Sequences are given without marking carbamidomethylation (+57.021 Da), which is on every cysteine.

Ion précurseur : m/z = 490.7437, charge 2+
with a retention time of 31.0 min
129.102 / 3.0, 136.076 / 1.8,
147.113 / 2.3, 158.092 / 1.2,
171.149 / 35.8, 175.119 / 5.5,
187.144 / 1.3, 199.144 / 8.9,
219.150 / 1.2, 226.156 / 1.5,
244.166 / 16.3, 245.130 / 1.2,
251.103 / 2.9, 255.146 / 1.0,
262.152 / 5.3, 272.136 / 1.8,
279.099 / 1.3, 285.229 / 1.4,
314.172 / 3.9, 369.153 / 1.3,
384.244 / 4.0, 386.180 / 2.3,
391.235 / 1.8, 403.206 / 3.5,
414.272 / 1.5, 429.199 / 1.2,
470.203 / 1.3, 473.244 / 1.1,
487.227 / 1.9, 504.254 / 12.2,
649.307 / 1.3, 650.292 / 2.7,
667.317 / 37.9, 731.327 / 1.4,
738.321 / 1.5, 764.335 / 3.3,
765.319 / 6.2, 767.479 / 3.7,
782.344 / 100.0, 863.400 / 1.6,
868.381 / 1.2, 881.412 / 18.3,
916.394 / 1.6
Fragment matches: y(1) +R (175.119) | y(3) +NN (403.206) | y(4) +T (504.254) | y(5) +Y (667.317) | y(6) +D (782.344) | y(7) +V (881.412) | b(2) +VV (199.144) | b(3) +D (314.172) | y(1)-NH3 (158.092) | y(2)-NH3 (272.136) | y(3)-NH3 (386.180) | y(4)-NH3 (487.227) | y(5)-H2O (649.307) | y(5)-NH3 (650.292) | y(6)-H2O (764.335) | y(6)-NH3 (765.319) | y(7)-H2O (863.400) | a(2) (171.149) | int(DY-CO) (251.103) | int(DY) (279.099) | immonium Y (136.076)
Suggested sequence: VVDYTNNR
Probability: 99%
Modifications: none | Formula: C41H65N13O15 | Theoretical neutral mass: 979.4723 Da | Cleavages seen: 6 of 7 | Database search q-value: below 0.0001 | Residues the ladder does not order: none

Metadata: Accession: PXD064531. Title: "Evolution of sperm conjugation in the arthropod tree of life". Recorded for this sample: organism: Cuerna striata; material: spermatostyles (pooled from several males); extract: SDS-PAGE gel slice, in-gel tryptic digest; fraction: gel slice 2. Peptides were generated by digestion with trypsin. Recorded on Orbitrap Fusion Lumos.